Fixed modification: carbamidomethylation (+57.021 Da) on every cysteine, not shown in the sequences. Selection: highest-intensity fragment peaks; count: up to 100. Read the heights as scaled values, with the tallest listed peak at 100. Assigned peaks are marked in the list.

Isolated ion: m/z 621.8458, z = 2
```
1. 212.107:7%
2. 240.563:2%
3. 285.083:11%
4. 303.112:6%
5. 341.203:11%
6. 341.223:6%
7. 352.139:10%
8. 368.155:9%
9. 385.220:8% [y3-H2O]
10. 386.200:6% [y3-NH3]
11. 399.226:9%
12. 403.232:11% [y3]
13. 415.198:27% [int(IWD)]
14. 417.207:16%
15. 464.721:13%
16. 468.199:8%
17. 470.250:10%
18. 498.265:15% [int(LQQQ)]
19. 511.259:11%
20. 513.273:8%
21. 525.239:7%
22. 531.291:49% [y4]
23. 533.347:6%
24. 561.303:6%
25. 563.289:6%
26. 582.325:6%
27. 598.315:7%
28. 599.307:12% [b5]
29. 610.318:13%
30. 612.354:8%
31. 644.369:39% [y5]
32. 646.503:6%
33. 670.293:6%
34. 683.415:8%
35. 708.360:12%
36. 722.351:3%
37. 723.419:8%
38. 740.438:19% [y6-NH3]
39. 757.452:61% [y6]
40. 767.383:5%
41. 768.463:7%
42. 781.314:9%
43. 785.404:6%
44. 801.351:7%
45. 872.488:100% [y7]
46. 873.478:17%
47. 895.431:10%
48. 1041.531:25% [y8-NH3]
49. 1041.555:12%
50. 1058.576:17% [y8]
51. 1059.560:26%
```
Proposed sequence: AIWDLLQQQK (confidence 99%)
Mods: none
Chemical formula: C57H91N15O16
Theoretical neutral mass: 1241.6768 Da
Explained intensity: 54%
Bond coverage: 6 of 9
Neutral mass: 1241.677 Da

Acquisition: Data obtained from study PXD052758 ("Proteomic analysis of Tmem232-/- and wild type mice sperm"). The sample material stems from Mus musculus. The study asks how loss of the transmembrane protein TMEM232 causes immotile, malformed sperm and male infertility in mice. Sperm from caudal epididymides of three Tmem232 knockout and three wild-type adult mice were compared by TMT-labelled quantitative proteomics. Recorded for this sample: material: sperm from caudal epididymis; time: 8 weeks old; multiplexed genotypes: Tmem232 knockout and wild type. enzyme=trypsin. MS instrument: timsTOF Pro. Multiply charged fragments may be listed at their singly charged m/z, since the data were charge-deconvoluted.